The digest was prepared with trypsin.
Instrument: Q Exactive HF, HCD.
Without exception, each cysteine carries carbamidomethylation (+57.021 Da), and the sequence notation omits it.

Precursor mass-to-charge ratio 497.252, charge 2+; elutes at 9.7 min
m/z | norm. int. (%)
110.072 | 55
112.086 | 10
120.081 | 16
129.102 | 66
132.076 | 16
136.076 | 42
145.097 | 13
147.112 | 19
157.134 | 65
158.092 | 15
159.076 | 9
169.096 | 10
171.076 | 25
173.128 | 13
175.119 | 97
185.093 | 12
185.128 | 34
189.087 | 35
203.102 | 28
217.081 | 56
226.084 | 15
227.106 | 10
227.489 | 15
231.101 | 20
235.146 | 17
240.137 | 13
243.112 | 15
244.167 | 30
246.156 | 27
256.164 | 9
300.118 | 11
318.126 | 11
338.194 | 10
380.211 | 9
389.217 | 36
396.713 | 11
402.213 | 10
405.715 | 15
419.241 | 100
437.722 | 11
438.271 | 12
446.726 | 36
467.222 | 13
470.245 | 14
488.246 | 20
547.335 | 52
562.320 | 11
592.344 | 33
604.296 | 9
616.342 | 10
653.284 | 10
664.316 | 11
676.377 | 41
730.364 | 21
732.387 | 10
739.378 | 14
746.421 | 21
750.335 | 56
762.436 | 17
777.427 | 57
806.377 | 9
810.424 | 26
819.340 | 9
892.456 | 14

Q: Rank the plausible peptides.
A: TDTEKPFR 99%

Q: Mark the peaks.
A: 419.241 = y3, 175.119 = y1, 777.427 = y6, 217.081 = b2, 547.335 = y4, 676.377 = y5, 389.217 = y6²⁺, 446.726 = y7²⁺, 189.087 = a2, 488.246 = p-H2O²⁺, 120.081 = imm F, 158.092 = y1-NH3, 892.456 = y7, 318.126 = b3, 437.722 = y7-H2O²⁺, 300.118 = b3-H2O, 402.213 = y3-NH3, 112.086 = imm R-NH3, 380.211 = y6-H2O²⁺

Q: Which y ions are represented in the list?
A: y1, y3, y4, y5, y6 and y7.